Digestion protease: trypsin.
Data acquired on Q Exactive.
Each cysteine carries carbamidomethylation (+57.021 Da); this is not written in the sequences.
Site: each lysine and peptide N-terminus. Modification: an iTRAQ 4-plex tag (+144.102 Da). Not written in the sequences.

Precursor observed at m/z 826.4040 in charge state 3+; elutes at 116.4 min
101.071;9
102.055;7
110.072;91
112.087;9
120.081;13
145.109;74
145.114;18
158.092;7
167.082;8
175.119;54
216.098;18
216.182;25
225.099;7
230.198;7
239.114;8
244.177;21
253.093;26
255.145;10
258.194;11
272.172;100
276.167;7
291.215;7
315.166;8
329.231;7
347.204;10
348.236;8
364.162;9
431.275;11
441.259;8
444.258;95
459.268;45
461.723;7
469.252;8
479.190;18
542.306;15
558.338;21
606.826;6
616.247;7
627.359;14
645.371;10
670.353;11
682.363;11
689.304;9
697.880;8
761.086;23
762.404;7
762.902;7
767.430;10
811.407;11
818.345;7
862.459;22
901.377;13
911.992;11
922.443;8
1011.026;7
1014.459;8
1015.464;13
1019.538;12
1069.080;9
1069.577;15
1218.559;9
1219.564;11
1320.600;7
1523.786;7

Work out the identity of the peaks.
Imm-Q at 101.071, Imm-E at 102.055, Imm-R-NH3 at 112.087, whole tag at 145.109, y1-NH3 at 158.092, y1 at 175.119, a1 at 216.182, b1 at 244.177, y2-NH3 at 255.145, y2 at 272.172, internal SQV at 315.166, a3 at 431.275, b3-H2O at 441.259, b3 at 459.268, y4-H3PO4 at 469.252, y8-H3PO4 2+ at 542.306, b4 at 558.338, y9-H3PO4 2+ at 606.826, b5-H2O at 627.359, b5 at 645.371, y6-H3PO4 at 682.363, y7-H3PO4 at 811.407

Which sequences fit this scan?
VSQVSLES[Phospho]LEKENVQS[Phospho]PR (0.90); alternatively VSQVS[Phospho]LESLEKENVQS[Phospho]PR (0.05)
The site of the modification is ambiguous.

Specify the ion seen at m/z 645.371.
That peak, m/z 645.371, is b5: the first 5 residues (VSQVS), charge 1+.

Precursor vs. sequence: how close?
The computed m/z is 826.4025; the error is therefore +1.9 ppm.